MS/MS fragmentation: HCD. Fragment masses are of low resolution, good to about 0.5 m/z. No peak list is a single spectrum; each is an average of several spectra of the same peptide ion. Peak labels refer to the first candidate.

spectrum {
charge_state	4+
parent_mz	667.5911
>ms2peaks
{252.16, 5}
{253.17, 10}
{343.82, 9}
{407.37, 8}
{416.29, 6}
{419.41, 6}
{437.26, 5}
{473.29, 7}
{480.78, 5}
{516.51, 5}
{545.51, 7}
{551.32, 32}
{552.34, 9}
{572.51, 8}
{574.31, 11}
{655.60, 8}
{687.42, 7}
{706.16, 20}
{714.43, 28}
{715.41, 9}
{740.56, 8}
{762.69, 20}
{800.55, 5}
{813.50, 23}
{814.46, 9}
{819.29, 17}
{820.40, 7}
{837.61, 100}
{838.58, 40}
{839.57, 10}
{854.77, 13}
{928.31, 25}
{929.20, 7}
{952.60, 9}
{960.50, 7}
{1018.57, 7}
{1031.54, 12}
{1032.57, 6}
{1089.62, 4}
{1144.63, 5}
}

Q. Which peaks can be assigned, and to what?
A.
mz,ion
416.29,y3 +QIR
572.51,y5 +GV
740.56,y7 +PA
837.61,y8 +P
952.60,y9 +D
1089.62,y10 +H
545.51,y10^2
655.60,y12^2 +GY
706.16,y13^2 +T
762.69,y14^2 +L
819.29,y15^2 +L
854.77,y16^2 +A
928.31,y17^2 +F
252.16,b2 +HN
437.26,b4 +GQ
551.32,b5 +N
714.43,b6 +Y
813.50,b7 +V
407.37,b7^2
960.50,b8 +F
480.78,b8^2
1031.54,b9 +A
516.51,b9^2
1144.63,b10 +L
552.34,b5 M+1
715.41,b6 M+1
814.46,b7 M+1
838.58,y8 M+1
1032.57,b9 M+1

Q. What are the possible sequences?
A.
1) HNGQNYVFALLTGYHDPPAGVQIR (99%)

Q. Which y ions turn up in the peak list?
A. y3, y5, y7, y8, y9, y10, y12, y13, y14, y15, y16 and y17.

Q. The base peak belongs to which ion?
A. m/z 837.61 represents y8, namely the last 8 residues (PPAGVQIR), charge 1+.

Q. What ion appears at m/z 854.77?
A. m/z: 854.77 | Ion: y16^2 | Description: the last 16 residues (ALLTGYHDPPAGVQIR), charge 2+

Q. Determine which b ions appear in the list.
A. b2, b4, b5, b6, b7, b8, b9 and b10.